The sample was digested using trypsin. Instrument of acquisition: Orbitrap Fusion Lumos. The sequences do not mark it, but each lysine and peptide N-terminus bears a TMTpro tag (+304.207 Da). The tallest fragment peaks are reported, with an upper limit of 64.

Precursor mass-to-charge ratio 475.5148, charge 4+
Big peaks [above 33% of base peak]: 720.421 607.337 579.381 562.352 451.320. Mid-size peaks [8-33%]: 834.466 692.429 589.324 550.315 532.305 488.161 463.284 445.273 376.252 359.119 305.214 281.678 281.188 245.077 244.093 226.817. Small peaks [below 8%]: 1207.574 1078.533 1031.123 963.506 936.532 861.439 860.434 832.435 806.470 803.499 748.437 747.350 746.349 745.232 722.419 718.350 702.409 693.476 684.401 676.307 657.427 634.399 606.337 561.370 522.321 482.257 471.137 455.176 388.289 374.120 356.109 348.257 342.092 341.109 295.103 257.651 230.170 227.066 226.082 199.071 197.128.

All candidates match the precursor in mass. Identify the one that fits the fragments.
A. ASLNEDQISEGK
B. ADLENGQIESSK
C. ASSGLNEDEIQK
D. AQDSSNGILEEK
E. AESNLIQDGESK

C, i.e. ASSGLNEDEIQK. Counting the matched b and y ions gives 3 for A, 2 for B, 12 for C, 2 for D and 2 for E.

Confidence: very strong
What each peak is: [(607.337, "b4"), (451.320, "y1"), (579.381, "y2"), (562.352, "y2-NH3"), (720.421, "b5"), (376.252, "b1"), (463.284, "b2"), (305.214, "intact tag"), (244.093, "int. NE"), (550.315, "b3"), (532.305, "b3-H2O"), (359.119, "int. NED"), (245.077, "int. ED"), (488.161, "int. NEDE"), (445.273, "b2-H2O"), (281.678, "y2-NH3^2"), (589.324, "b4-H2O"), (834.466, "b6"), (692.429, "a5"), (561.370, "y2-H2O"), (348.257, "a1"), (226.082, "int. NE-H2O"), (227.066, "int. ED-H2O"), (341.109, "int. NED-H2O"), (356.109, "int. EDE-H2O"), (522.321, "a3"), (374.120, "int. EDE"), (1078.533, "b8"), (963.506, "b7"), (702.409, "b5-H2O"), (936.532, "y5"), (1207.574, "b9"), (806.470, "a6"), (803.499, "y4-H2O")]